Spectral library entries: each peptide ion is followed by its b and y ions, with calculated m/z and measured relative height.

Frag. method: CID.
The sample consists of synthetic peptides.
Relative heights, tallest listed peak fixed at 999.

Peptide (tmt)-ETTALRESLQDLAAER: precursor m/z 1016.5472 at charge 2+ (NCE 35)
359.2128|30 b1
446.2358|20 y4
501.7644|10 y9^2
559.3198|829 y5
561.3082|40 b3
566.2856|10 y10^2
615.8482|20 b9^2
632.3453|40 b4
644.3362|30 y11^2
674.3468|80 y6
736.3968|70 y13^2
737.3910|250 b11^2
745.4293|30 b5
786.9207|20 y14^2
793.9330|80 b12^2
802.4053|10 y7
829.4515|210 b13^2
837.4445|779 y15^2
864.9701|100 b14^2
901.5305|90 b6
915.4894|30 y8
929.4914|330 b15^2
1002.5214|130 y9
1030.5730|80 b7
1117.6051|10 b8
1131.5641|100 y10
1230.6891|40 b9
1287.6652|20 y11
1358.7477|50 b10
1471.7864|10 y13
1473.7747|999 b11
1586.8588|40 b12
1657.8959|70 b13
1673.8817|30 y15
1857.9756|220 b15

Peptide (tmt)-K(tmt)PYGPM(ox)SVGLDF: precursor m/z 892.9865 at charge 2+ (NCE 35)
550.2871|20 y5
574.8306|70 b6^2
587.4281|519 b1
618.3466|160 b7^2
637.3192|20 y6
667.8808|370 b8^2
684.4809|10 b2
696.3915|300 b9^2
752.9335|490 b10^2
810.4470|999 b11^2
847.5442|110 b3
881.4073|30 y8
904.5657|70 b4
938.4288|40 y9
1148.6538|40 b6
1198.5449|280 y11
1235.6858|30 b7
1334.7543|20 b8

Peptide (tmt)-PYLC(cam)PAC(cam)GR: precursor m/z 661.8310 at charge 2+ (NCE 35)
232.1404|50 y2
327.2230|30 b1
392.1711|70 y3
417.1915|40 y7^2
463.2082|130 y4
490.2863|539 b2
498.7231|40 y8^2
560.2609|579 y5
603.3704|679 b3
720.2916|799 y6
763.4010|999 b4
833.3757|470 y7
860.4538|40 b5
931.4909|370 b6
996.4390|240 y8
1091.5215|170 b7
1148.5430|210 b8

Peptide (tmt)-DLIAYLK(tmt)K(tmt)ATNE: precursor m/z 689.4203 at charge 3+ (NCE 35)
345.1971|624 b1
458.2812|468 b2
571.3653|531 b3
574.8556|281 y6^2
631.3976|437 y7^2
638.4075|343 b7^2
642.4024|500 b4
712.9293|375 y8^2
748.4479|500 y9^2
791.4460|312 y5
804.9899|343 y10^2
805.4657|749 b5
817.0364|94 b8^2
852.5550|94 b9^2
861.5319|999 y11^2
903.0788|31 b10^2
918.5498|624 b6
960.1003|31 b11^2
1148.7040|94 y6
1261.7880|62 y7
1275.8077|31 b7

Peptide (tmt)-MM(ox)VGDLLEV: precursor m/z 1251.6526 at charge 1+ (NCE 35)
361.2107|30 b1
508.2461|80 b2
607.3145|90 b3
645.3454|10 y6
664.3360|50 b4
779.3629|789 b5
891.4492|40 y8
892.4470|450 b6
1005.5311|739 b7
1134.5736|999 b8

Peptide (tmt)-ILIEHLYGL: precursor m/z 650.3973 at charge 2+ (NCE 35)
343.2543|40 b1
352.1867|40 y3
418.2656|969 b5^2
456.3383|50 b2
465.2708|40 y4
474.8076|999 b6^2
556.3393|749 b7^2
569.4224|110 b3
584.8500|629 b8^2
602.3297|40 y5
698.4650|210 b4
731.3723|80 y6
835.5239|180 b5
844.4564|30 y7
948.6080|130 b6
957.5404|50 y8

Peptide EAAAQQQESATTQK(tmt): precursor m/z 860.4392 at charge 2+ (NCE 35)
272.1241|20 b3
343.1612|10 b4
376.2757|679 y1
471.2198|50 b5
497.2744|20 y7^2
504.3343|519 y2
599.2784|150 b6
605.3820|639 y3
625.3329|80 y9^2
689.3622|340 y10^2
706.4297|999 y4
724.8807|410 y11^2
727.3369|220 b7
760.3993|380 y12^2
777.4668|569 y5
795.9179|40 y13^2
864.4988|20 y6
943.4116|50 b9
993.5414|519 y7
1014.4487|180 b10
1115.4963|150 b11
1121.6000|519 y8
1216.5441|110 b12
1249.6586|420 y9
1344.6027|300 b13
1377.7172|40 y10
1448.7543|10 y11

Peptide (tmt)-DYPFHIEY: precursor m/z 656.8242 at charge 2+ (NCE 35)
345.1971|50 b1
424.2078|10 y3
445.2239|999 b5^2
501.7660|420 b6^2
508.2605|40 b2
561.2667|40 y4
566.2872|969 b7^2
605.3132|10 b3
752.3817|350 b4
805.3879|20 y6
889.4406|160 b5
968.4512|30 y7
1002.5247|30 b6

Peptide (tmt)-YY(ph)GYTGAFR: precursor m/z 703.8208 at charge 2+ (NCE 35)
322.1874|340 y2
357.6821|30 y6^2
393.2336|529 b1
450.2459|669 y4
551.2936|410 y5
636.2632|240 b2
693.2847|70 b3
714.3569|80 y6
771.3784|270 y7
856.3480|539 b4
957.3957|100 b5
1014.4171|709 b6
1085.4542|999 b7
1232.5227|819 b8

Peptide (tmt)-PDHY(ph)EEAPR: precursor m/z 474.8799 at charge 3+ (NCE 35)
136.5895|10 y2^2
172.1080|20 y3^2
175.1190|250 y1
272.1717|180 y2
290.1581|370 b3^2
301.1506|60 y5^2
327.2230|30 b1
343.2088|300 y3
411.6729|330 b4^2
422.6655|90 y6^2
442.2499|999 b2
491.1949|200 y7^2
540.7155|340 b6^2
548.7084|60 y8^2
576.2340|230 b7^2
579.3088|430 b3
601.2940|410 y5
624.7604|230 b8^2
822.3385|20 b4
844.3237|210 y6

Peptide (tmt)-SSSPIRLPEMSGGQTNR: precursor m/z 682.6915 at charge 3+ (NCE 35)
317.2022|53 b1
404.2343|105 b2
429.2558|683 b6^2
485.7978|210 b7^2
490.2167|53 y9^2
491.2663|368 b3
518.2681|105 y4
534.3242|53 b8^2
538.7431|158 y10^2
575.2896|105 y5
595.2852|53 y11^2
598.8455|473 b9^2
632.3110|263 y6
664.3657|473 b10^2
673.3357|315 y12^2
701.4031|263 b5
707.8817|158 b11^2
719.3431|263 y7
736.3925|210 b12^2
764.9032|263 b13^2
778.4041|263 y14^2
821.9201|105 y15^2
828.9325|315 b14^2
850.3836|473 y8
857.5042|210 b6
865.4362|158 y16^2
879.4563|421 b15^2
936.4778|999 b16^2
979.4261|105 y9
1076.4789|526 y10
1189.5630|210 y11

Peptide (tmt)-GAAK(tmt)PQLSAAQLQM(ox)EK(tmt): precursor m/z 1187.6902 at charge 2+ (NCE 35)
786.5238|999 b4
1124.7192|428 b7
1250.6613|143 y9
1588.8566|999 y12
1594.9681|143 b12
1999.1046|143 b15

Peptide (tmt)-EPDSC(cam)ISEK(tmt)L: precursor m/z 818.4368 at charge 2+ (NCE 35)
359.2128|431 b1
456.2656|39 b2
489.3598|157 y2
489.7782|215 y6^2
533.2942|215 y7^2
571.2925|764 b3
590.8077|20 y8^2
618.4024|98 y3
639.3340|235 y9^2
658.3245|59 b4
705.4344|940 y4
752.8895|960 b9^2
931.4393|78 b6
978.5491|78 y6
1018.4713|20 b7
1065.5812|999 y7
1147.5139|196 b8
1180.6082|39 y8
1277.6609|744 y9